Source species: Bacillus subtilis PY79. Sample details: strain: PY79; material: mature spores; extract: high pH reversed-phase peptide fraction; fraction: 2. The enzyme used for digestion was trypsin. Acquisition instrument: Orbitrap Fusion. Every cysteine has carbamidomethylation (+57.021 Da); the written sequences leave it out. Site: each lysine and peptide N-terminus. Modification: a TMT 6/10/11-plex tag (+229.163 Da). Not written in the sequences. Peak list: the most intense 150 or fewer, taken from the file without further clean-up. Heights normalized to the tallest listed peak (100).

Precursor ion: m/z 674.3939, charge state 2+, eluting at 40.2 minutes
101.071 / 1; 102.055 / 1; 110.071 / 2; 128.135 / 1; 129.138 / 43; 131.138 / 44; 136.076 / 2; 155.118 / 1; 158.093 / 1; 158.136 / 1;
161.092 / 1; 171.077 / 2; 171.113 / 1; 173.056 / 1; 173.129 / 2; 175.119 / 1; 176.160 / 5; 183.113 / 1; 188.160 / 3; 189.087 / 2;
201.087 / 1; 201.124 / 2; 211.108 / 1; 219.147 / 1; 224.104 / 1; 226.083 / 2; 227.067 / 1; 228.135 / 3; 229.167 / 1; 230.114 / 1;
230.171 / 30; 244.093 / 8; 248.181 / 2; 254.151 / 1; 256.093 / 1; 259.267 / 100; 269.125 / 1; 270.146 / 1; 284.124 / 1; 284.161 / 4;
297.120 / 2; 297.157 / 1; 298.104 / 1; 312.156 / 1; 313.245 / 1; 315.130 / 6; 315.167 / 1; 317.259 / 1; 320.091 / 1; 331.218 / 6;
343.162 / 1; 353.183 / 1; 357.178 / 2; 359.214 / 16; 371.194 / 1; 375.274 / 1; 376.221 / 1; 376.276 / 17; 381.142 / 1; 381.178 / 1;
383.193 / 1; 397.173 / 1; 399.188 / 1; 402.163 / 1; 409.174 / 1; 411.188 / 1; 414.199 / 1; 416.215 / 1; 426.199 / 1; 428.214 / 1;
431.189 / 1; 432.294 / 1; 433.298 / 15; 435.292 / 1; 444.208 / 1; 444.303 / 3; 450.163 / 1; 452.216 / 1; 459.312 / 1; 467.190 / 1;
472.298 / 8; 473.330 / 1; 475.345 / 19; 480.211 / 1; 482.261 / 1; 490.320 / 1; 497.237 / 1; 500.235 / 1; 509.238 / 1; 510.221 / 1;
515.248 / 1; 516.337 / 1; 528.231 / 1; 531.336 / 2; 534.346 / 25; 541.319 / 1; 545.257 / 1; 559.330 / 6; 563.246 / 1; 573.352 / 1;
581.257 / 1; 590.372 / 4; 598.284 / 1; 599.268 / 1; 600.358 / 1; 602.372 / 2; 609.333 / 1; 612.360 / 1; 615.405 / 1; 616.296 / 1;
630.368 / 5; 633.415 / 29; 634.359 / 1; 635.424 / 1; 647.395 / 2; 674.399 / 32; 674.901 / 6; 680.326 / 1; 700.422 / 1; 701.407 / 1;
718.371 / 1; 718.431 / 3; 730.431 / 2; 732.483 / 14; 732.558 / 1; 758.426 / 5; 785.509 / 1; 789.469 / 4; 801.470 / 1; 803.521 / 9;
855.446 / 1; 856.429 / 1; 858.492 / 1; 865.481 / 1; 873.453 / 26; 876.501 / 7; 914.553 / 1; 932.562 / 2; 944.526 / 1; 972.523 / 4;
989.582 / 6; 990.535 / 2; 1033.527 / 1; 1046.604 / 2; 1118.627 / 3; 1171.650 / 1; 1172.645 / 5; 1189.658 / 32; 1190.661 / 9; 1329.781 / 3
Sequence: ELSAQDVK
Assignment confidence: good, 90%
Mods: only the fixed ones
Chemical formula: C53[13C]8H104N12[15N]2O19
Calculated monoisotopic mass: 1346.7811 Da
Precursor error: -5.8 ppm
Backbone bonds with an ion: 7 of 7
Observed mass: 1346.773 Da
Fragment assignments: y1+ = 376.276 | y2+ = 475.345 | y3+ = 590.372 | y4+ = 718.431 | y5+ = 789.469 | y6+ = 876.501 | y7+ = 989.582 | b1+ = 359.214 | b2+ = 472.298 | b3+ = 559.330 | b4+ = 630.368 | b5+ = 758.426 | b6+ = 873.453 | b7+ = 972.523 | y3-NH3+ = 573.352 | y4-H2O+ = 700.422 | y4-NH3+ = 701.407 | y6-H2O+ = 858.492 | b3-H2O+ = 541.319 | b4-H2O+ = 612.360 | b6-H2O+ = 855.446 | b6-NH3+ = 856.429 | a1+ = 331.218 | a2+ = 444.303 | a3+ = 531.336 | a4+ = 602.372 | a5+ = 730.431 | a7+ = 944.526 | precursor++ = 674.399 | AQD internal = 315.130 | QDV internal = 343.162 | SAQD internal = 402.163 | AQDV internal = 414.199 | immonium Q = 101.071 | immonium E = 102.055 | intact tag = 230.171 | tag reporter = 128.135 | tag reporter = 129.138 | tag reporter = 131.138 | precursor++ M+1 = 674.901